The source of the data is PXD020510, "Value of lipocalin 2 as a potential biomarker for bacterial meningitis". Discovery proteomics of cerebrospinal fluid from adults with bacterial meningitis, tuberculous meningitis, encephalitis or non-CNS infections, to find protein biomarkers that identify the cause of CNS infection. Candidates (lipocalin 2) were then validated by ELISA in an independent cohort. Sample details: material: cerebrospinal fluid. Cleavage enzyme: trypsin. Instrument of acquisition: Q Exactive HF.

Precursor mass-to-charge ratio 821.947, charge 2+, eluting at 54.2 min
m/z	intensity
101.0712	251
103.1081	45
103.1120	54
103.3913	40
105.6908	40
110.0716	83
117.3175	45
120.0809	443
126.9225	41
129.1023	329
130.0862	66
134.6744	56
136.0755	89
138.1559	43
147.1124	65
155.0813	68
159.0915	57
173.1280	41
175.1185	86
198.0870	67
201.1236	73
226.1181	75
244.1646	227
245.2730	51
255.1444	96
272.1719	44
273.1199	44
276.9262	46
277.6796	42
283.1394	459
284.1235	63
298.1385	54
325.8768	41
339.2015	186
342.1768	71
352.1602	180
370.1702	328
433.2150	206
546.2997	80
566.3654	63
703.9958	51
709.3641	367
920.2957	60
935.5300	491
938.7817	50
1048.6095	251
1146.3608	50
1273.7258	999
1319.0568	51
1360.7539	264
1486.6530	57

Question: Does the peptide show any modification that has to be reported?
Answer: Modifications to report: none.

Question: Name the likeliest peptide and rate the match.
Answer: PGQSPQLLIYLGSNR, confident, 99%

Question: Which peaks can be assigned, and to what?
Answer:
- 175.1185: y1
- 433.2150: y4
- 546.2997: y5
- 709.3641: y6
- 935.5300: y8
- 1048.6095: y9
- 1273.7258: y11
- 1360.7539: y12
- 155.0813: b2
- 283.1394: b3
- 370.1702: b4
- 352.1602: b4-H2O
- 255.1444: a3
- 342.1768: a4
- 226.1181: int. PQ
- 273.1199: int. GQS
- 339.2015: int. PQL
- 101.0712: immonium Q
- 136.0755: immonium Y

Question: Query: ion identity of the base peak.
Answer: It is y11 at m/z 1273.7258: the last 11 residues (PQLLIYLGSNR), charge 1+.

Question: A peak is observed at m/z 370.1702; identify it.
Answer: Identity of m/z 370.1702: b4 - the first 4 residues (PGQS), charge 1+.

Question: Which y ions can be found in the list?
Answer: y1, y4, y5, y6, y8, y9, y11 and y12.

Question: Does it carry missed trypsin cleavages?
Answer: No site was missed.